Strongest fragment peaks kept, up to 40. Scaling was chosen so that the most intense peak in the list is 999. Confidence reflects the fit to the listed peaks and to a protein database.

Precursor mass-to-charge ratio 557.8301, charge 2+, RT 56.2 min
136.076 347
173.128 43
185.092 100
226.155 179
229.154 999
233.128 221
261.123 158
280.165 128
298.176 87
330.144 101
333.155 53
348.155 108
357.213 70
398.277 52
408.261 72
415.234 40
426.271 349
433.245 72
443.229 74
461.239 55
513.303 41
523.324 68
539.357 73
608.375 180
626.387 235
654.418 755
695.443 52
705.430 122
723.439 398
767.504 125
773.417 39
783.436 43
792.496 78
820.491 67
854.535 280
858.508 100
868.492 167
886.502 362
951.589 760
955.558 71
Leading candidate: YPSLPKSLPL
Probability: 99%
Share of listed intensity explained: 78%
Backbone bonds with an ion: 6 of 9
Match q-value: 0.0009
Organism: Homo sapiens
Precursor neutral mass: 1113.646 Da
Residues the ladder does not order: P5-S7, P9-L10
Assigned peaks:
136.076 347 imm(Y)
173.128 43 n/a
185.092 100 PS internal
226.155 179 PK internal
229.154 999 y2
233.128 221 a2
261.123 158 b2
280.165 128 PSL-H2O internal
298.176 87 PSL internal
330.144 101 b3-H2O
333.155 53 n/a
348.155 108 b3
357.213 70 n/a
398.277 52 n/a
408.261 72 n/a
415.234 40 n/a
426.271 349 SLPK internal
433.245 72 a4
443.229 74 b4-H2O
461.239 55 b4
513.303 41 n/a
523.324 68 PSLPK internal
539.357 73 y5-H2O
608.375 180 n/a
626.387 235 n/a
654.418 755 y6
695.443 52 n/a
705.430 122 n/a
723.439 398 n/a
767.504 125 y7
773.417 39 b7
783.436 43 n/a
792.496 78 n/a
820.491 67 n/a
854.535 280 y8
858.508 100 a8
868.492 167 b8-H2O
886.502 362 b8
951.589 760 y9
955.558 71 n/a

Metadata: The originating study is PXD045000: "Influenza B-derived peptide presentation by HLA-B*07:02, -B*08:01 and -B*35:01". This one is from Homo sapiens. The sample: strain: C1R.B*07:02; material: B-lymphoblastoid cells; genotype: transfected with HLA-B*07:02; treatment: uninfected; extract: HLA class I peptides immunopurified with W6/32 antibody; fraction: pool 6. No digest: the peptides were measured without adding a protease. Acquired on Q Exactive.